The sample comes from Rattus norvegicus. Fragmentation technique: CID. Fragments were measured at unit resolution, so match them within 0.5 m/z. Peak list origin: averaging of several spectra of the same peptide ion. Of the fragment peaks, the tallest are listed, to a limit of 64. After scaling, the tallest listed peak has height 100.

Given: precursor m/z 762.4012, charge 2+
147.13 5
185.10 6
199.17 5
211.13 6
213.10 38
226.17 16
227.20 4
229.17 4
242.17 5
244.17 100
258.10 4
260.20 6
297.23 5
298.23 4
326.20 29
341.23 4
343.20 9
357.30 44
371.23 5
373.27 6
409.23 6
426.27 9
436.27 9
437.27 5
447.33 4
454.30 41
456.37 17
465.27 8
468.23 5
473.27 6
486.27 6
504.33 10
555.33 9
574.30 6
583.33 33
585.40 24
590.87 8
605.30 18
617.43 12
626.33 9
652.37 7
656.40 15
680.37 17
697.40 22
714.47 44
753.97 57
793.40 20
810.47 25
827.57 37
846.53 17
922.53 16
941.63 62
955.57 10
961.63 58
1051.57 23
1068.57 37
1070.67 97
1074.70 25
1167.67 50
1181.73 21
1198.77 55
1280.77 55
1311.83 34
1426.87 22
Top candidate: PDLQENLEEVLPK
P(correct): 99%
PTMs: none
From protein: Long-chain fatty acid transport protein 5 (Slc27a5, Q9ES38)
Location: 229-241
Residues the ladder does not order: none
Peak identities: 147.13 y1; 244.17 y2; 357.30 y3; 456.37 y4; 585.40 y5; 714.47 y6; 827.57 y7; 941.63 y8; 1070.67 y9; 1198.77 y10; 1311.83 y11; 656.40 y11(2+); 1426.87 y12; 213.10 b2; 326.20 b3; 454.30 b4; 583.33 b5; 697.40 b6; 810.47 b7; 1068.57 b9; 1167.67 b10; 1280.77 b11; 226.17 y2-H2O; 1181.73 y10-NH3; 590.87 y10-H2O(2+); 436.27 b4-H2O; 680.37 b6-NH3; 793.40 b7-NH3; 922.53 b8-NH3; 1051.57 b9-NH3; 185.10 a2; 426.27 a4; 555.33 a5